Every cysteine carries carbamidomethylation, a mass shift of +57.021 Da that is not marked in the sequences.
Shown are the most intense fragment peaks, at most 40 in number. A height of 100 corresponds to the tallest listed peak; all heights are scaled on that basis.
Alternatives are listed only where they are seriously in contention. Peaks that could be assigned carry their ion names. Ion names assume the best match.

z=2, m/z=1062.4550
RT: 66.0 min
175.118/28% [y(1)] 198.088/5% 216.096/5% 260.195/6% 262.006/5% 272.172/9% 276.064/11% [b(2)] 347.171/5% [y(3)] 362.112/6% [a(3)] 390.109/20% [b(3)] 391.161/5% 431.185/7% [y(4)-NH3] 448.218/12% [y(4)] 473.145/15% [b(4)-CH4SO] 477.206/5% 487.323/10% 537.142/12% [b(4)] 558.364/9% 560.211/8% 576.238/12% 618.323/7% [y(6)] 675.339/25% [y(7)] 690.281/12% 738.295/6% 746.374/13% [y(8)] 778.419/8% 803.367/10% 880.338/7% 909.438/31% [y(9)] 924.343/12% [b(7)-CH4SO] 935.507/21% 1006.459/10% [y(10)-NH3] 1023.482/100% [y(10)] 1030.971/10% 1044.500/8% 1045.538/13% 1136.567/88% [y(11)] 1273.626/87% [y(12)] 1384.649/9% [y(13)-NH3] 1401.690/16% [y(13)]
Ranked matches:
- CDNM[Oxidation]WQHINYAGAVTGDR (prob. 99%)
Formula: C88H130N28O30S2
Intensity explained: 75%
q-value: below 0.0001
Precursor neutral mass: 2122.895 Da
Order not shown by the fragments: C1-D2, A13-V14, G16-D17

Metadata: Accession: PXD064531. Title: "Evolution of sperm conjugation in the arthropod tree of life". Sample details: organism: Cuerna striata; material: spermatostyles (pooled from several males); extract: SDS-PAGE gel slice, in-gel tryptic digest; fraction: gel slice 3. Protein cleavage by trypsin. MS used: Orbitrap Fusion Lumos.